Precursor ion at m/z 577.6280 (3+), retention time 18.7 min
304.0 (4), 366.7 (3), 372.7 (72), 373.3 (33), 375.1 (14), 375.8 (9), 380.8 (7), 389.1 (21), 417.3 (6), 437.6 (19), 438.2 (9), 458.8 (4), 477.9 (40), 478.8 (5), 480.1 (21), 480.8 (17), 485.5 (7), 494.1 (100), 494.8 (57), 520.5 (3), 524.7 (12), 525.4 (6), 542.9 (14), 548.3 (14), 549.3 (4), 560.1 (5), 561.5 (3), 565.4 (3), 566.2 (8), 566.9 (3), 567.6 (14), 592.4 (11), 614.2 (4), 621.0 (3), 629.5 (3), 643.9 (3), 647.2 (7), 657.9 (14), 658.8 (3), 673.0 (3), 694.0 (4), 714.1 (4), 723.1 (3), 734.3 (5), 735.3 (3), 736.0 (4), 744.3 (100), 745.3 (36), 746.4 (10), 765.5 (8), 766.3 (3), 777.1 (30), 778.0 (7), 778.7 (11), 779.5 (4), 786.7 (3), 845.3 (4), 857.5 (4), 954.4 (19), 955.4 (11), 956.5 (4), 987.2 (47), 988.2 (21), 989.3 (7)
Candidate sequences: {"YGAHNYAPLPVMLER": "very high"}
Modifications: none | Calculated mass: 1729.8610 Da | Error: +0.7 ppm | Bond coverage: 9 of 14 | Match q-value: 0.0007 | Precursor neutral mass: 1729.862 Da
Fragment ions: 744.3 y6, 494.1 b9 2+, 372.7 y6 2+, 987.2 b9, 477.9 y8 2+, 745.3 y6 13C, 777.1 b7, 389.1 b7 2+, 988.2 b9 13C, 954.4 y8, 437.6 b8 2+, 480.8 y12 3+, 548.3 y4, 657.9 b12 2+, 542.9 b5 or b10 2+, 592.4 b11 2+, 955.4 y8 13C, 778.7 b14 2+, 778.0 b7 13C, 647.2 y5, 417.3 y3, 857.5 y7, 549.3 y4 13C, 304.0 y2

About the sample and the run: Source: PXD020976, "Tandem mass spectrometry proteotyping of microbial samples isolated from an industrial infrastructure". Digestion protease: trypsin. Run on LTQ Orbitrap. Expect fragment mass errors of up to 0.5 m/z.